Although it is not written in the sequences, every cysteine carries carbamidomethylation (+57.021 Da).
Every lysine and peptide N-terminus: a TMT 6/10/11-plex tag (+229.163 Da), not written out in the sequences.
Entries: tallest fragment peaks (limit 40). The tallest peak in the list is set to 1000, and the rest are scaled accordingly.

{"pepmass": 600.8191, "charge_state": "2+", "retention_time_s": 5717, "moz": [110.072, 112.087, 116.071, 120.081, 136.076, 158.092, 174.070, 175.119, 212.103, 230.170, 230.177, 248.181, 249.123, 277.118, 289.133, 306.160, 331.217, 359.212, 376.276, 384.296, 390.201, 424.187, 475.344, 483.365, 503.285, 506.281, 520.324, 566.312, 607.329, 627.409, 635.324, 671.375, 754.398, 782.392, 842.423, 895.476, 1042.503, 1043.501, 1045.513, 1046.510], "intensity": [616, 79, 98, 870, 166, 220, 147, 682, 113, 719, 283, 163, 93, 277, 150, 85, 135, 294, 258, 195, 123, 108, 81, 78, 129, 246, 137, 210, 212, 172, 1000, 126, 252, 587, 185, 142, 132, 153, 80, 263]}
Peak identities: y(1)+ +R = 175.119, y(2)+ +M = 306.160, y(4)+ +FL = 566.312, y(6)+ +FE = 842.423, b(1)+ +E = 359.212, b(2)+ +F = 506.281, b(3)+ +E = 635.324, b(4)+ +F = 782.392, b(5)+ +L = 895.476, y(1)-NH3+ = 158.092, y(2)-NH3+ = 289.133, a(1)+ = 331.217, a(3)+ = 607.329, a(4)+ = 754.398, FE-CO internal = 249.123, FE internal = 277.118, EFL internal = 390.201, FEF internal = 424.187, Imm-R-NH3 = 112.087, Imm-F = 120.081, cleaved tag = 230.170
Candidate peptides: {"EFEFLMR": "99%"}
Molecular formula: C53[13C]4H86N11[15N]O14S | Share of listed intensity explained: 66% | Backbone bonds with an ion: 6 of 6 | From protein: Forkhead box protein K1 (FOXK1, P85037) | Residues: 113-119 | Species: Homo sapiens | Observed mass: 1199.624 Da

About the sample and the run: The sample under study is from Homo sapiens. The sample: run type: fraction series; material: cells; fraction: 5. Proteolysis was carried out with trypsin. The fragmentation method was HCD, and the measurements were made on Q Exactive HF.